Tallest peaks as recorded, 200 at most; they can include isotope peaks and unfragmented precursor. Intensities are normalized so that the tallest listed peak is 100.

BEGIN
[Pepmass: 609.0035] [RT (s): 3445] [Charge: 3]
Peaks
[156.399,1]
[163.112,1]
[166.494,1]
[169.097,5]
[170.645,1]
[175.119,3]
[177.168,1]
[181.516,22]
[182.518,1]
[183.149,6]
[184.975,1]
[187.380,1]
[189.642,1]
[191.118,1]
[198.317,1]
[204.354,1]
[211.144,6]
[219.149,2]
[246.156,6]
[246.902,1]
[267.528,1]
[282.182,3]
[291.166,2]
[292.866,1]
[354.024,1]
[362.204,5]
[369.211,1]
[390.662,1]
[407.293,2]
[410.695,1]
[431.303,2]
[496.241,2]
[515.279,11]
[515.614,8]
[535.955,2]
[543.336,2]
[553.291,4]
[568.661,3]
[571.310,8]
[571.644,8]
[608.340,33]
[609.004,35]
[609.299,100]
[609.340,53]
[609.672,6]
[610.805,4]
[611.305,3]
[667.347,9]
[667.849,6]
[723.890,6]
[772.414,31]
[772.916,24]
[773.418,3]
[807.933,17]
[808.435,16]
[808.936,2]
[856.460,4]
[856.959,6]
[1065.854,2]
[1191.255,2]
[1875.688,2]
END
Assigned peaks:
  175.119 y1 +R
  553.291 y9^2
  610.805 y10^2 +D
  667.347 y11^2 +L
  723.890 y12^2 +L
  772.414 y13^2 +P
  515.279 y13^3
  807.933 y14^2 +A
  856.460 y15^2 +P
  571.310 y15^3
  211.144 b2 +LP
  282.182 b3 +A
  183.149 a2
  609.004 precursor^3
  169.097 int(PA)
  515.614 y13^3 iso1
  571.644 y15^3 iso1
  609.340 precursor^3 iso1
  609.672 precursor^3 iso2
  611.305 y10^2 iso1
  667.849 y11^2 iso1
  772.916 y13^2 iso1
  773.418 y13^2 iso2
  808.435 y14^2 iso1
  808.936 y14^2 iso2
  856.959 y15^2 iso1
Best match: LPAPLLDEAQAFRVER - 99%
Mods: none
Cleavages seen: 8 of 15

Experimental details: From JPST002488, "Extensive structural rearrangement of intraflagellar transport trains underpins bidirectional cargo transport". Sample source (organism): Chlamydomonas reinhardtii. Conditions of this sample: strain: CC-4422 (dhc1b-3, mt+); genotype: dhc1b-3 temperature-sensitive dynein-2 heavy chain mutant; material: cilia; treatment: 34 °C for 10 hours, in situ DSSO cross-linking; medium: Tris-acetate-phosphate (TAP); extract: DSSO cross-linked peptides, size exclusion chromatography fraction; fraction: SEC C4. The protein sample was treated with trypsin for digestion. Which instrument? Orbitrap Eclipse.